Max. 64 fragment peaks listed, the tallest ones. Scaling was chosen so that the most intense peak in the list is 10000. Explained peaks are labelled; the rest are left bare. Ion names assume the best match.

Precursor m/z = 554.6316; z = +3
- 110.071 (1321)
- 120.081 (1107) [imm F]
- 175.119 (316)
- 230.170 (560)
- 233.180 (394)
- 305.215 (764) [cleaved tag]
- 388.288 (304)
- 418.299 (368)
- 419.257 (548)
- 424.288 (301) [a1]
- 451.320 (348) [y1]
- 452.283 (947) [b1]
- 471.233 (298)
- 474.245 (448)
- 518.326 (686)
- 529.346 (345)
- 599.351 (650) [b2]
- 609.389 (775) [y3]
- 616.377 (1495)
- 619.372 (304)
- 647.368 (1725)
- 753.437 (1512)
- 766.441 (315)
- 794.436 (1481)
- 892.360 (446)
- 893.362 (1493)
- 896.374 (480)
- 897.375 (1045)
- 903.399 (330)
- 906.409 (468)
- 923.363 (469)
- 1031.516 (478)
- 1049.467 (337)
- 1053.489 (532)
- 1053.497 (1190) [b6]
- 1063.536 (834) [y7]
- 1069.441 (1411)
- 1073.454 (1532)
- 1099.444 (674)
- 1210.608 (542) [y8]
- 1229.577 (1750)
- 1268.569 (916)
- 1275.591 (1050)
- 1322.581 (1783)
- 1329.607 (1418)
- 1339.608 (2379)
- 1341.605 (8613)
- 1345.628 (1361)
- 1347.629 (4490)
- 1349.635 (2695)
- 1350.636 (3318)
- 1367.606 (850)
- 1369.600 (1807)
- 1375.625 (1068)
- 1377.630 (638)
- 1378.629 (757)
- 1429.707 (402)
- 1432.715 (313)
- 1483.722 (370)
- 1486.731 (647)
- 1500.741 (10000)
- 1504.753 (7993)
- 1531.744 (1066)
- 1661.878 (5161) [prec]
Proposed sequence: [TMTpro]-FFPYGDASK[TMTpro] and a sodium ion in place of a proton (+21.982 Da), position not fixed by the fragments
Reliability: 0.30

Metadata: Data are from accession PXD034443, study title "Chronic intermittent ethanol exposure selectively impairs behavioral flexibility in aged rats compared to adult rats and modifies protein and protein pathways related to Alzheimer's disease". The origin of the sample is Rattus norvegicus. Sample details: material: hippocampus; time: aged (70 weeks old at start); tmt mix: ethanol gavage and water gavage rats; fraction: 15. Digested with trypsin. Measured on Q Exactive HF.